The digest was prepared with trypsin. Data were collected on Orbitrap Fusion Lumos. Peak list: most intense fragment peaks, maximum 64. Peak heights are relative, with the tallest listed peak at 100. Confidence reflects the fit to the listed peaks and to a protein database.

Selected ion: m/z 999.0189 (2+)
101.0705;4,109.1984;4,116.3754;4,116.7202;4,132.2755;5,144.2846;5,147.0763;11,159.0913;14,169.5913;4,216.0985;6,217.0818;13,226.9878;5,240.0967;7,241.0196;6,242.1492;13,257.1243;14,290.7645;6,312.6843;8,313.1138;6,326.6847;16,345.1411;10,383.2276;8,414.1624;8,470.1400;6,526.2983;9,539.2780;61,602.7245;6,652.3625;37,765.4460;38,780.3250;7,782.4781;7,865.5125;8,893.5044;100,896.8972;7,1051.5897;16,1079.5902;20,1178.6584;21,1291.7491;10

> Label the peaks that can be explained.
147.0763 [y1], 539.2780 [b3], 652.3625 [b4], 765.4460 [b5], 893.5044 [b6], 1079.5902 [b7], 1178.6584 [b8], 1291.7491 [b9], 257.1243 [y2-H2O], 345.1411 [y3-NH3], 865.5125 [a6], 1051.5897 [a7], 216.0985 [int. SQ], 217.0818 [int. TD], 242.1492 [int. LQ], 101.0705 [immonium Q], 159.0913 [immonium W]

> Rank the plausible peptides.
[+229.1629]-GHDILQWVLQTDSQQ - firm

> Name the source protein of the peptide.
Leucine-rich repeat-containing protein 59 (A0A8C0SB73), residues 458 to 472 (shared; other genes: 1).